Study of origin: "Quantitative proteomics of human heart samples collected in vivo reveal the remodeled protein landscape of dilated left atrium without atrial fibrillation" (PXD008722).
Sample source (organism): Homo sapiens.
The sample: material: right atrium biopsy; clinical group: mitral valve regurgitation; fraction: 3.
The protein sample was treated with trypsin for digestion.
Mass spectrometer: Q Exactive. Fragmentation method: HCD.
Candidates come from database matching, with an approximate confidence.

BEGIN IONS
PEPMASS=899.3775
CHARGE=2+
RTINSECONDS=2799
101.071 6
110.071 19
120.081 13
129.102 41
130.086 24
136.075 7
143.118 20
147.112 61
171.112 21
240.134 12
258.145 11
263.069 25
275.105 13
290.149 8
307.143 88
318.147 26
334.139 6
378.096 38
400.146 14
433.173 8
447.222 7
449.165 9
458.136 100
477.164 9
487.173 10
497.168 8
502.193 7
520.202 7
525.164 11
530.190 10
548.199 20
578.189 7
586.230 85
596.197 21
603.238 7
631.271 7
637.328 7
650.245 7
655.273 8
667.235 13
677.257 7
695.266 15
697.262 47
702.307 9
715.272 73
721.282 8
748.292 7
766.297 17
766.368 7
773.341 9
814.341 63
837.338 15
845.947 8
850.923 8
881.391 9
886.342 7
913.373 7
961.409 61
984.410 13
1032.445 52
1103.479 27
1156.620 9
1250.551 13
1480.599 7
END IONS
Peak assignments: y1 = 147.112 | y2 = 307.143 | y3 = 458.136 | y4 = 586.230 | y5 = 715.272 | y6 = 814.341 | y7 = 961.409 | y8 = 1032.445 | y9 = 1103.479 | y10 = 1250.551 | y12 = 1480.599 | b2 = 171.112 | b3 = 318.147 | b4 = 433.173 | b5 = 548.199 | b6 = 695.266 | b8 = 837.338 | b9 = 984.410 | y1-H2O = 129.102 | y1-NH3 = 130.086 | y5-H2O = 697.262 | b5-H2O = 530.190 | b6-CH4SO = 631.271 | b6-H2O = 677.257 | b7-CH4SO = 702.307 | b7-H2O = 748.292 | b8-CH4SO = 773.341 | a2 = 143.118 | a3 = 290.149 | a5 = 520.202 | int(EK-H2O) = 240.134 | int(EK) = 258.145 | int(M[+15.9949]D) = 263.069 | int(DFA) = 334.139 | int(M[+15.9949]DD) = 378.096 | int(AFVE) = 447.222 | int(DDFA) = 449.165 | int(VM[+15.9949]DD) = 477.164 | int(M[+15.9949]DDF) = 525.164 | Imm-F = 120.081
Top hit: AVM[+15.9949]DDFAAFVEKC[+47.9847]C[+57.0215]K
Confidence in the match: very likely
Competing matches: none close
Formula: C75H116N18O27S3 | Precursor error: -0.8 ppm | Matched intensity: 82% | Bonds covered: 13 of 14 | Source protein: Albumin (ALB, P02768) | Location: 570-584 | Precursor neutral mass: 1796.740 Da | Residues the ladder does not order: A1-V2